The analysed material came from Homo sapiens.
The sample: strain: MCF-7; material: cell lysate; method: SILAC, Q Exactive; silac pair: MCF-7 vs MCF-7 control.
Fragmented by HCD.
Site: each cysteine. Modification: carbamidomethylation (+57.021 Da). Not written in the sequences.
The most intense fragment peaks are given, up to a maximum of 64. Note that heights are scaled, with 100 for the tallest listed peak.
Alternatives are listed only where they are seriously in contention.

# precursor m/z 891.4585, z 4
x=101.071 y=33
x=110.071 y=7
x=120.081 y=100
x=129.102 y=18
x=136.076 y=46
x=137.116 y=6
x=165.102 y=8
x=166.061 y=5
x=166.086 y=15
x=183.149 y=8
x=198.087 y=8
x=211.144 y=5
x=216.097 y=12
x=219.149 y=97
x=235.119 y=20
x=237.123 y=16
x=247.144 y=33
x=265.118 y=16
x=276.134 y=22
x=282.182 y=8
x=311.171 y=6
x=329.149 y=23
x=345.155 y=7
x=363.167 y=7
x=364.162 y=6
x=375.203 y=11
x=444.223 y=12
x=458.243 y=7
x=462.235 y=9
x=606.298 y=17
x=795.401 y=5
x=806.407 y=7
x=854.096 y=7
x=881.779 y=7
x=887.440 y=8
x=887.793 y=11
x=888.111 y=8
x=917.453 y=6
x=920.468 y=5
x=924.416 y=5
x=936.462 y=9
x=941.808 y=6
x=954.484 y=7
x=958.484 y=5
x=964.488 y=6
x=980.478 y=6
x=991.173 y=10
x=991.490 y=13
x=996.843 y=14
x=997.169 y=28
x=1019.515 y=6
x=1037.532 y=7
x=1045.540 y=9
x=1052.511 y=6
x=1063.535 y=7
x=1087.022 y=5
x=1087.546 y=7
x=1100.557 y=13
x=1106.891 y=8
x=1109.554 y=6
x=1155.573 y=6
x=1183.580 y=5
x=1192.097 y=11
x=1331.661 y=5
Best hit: VFQSLPHENKPLTLSNYQTNKAKHDELTYF, fairly confident
PTMs: none
Calculated monoisotopic mass: 3561.7892 Da
Precursor error: +4.4 ppm
Intensity explained: 73%
Bonds covered: 12 of 29
Protein: Cystatin-B (CSTB, P04080)
Residues: 69-98
Observed mass: 3561.805 Da
Interpreted peaks: 120.081 is immonium F, 219.149 is a2, 136.076 is immonium Y, 247.144 is b2, 101.071 is immonium Q, 997.169 is y25 3+ isotope, 329.149 is y2, 276.134 is internal-FQ, 235.119 is internal-PH, 606.298 is internal-PHENK, 265.118 is internal-TY, 237.123 is internal-TY-CO, 166.086 is y1, 996.843 is y25 3+, 444.223 is b4-H2O, 216.097 is internal-QS, 375.203 is b3, 1192.097 is y20 2+, 462.235 is b4, 936.462 is y15 2+, 198.087 is internal-QS-H2O, 183.149 is internal-LP-CO, 1063.535 is y27 3+, 110.071 is immonium H, 345.155 is internal-FQS-H2O, 363.167 is internal-FQS, 364.162 is internal-PHE, 1052.511 is b9, 964.488 is b25 3+, 211.144 is internal-LP, 924.416 is y7, 920.468 is b8-H2O, 1087.022 is y18 2+, 1183.580 is y20-NH3 2+